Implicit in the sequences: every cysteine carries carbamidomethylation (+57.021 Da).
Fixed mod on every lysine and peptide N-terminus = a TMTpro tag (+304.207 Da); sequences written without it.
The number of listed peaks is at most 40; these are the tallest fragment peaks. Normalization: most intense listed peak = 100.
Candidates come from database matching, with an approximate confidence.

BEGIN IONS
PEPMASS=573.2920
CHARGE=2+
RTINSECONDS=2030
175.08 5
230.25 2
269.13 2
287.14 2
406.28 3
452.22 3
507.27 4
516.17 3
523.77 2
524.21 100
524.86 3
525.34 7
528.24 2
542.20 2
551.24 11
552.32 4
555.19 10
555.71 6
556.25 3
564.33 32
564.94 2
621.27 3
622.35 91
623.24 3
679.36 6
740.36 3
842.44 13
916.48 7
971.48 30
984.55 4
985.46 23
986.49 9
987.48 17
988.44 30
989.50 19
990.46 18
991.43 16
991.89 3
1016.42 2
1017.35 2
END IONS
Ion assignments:
175.08,y1
524.21,y4
740.36,y6
406.28,b1
507.27,b2
622.35,b3
679.36,b4
842.44,b5
971.48,b6
287.14,y2-NH3
621.27,y5-H2O
564.33,prec-H2O++
623.24,b3 13C
Sequence: TTDGYER
Posterior probability: 99%
Lower-ranked matches: n/a
Modified residues: only the fixed ones
Calculated monoisotopic mass: 1144.5685 Da
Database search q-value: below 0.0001
Protein: 1-deoxy-D-xylulose-5-phosphate synthase (dxs, A0A291QIA1)
Position in protein: 194-200
Species: Streptomyces formicae
Neutral mass: 1144.569 Da

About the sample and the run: The material is from Streptomyces formicae. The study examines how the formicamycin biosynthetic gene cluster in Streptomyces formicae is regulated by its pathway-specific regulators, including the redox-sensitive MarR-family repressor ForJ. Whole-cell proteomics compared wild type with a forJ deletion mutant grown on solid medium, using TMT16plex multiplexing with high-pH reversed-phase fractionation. The protease used was trypsin. Instrument: Orbitrap Eclipse; fragmentation: CID. The fragment scans are low resolution (about ±0.5 m/z).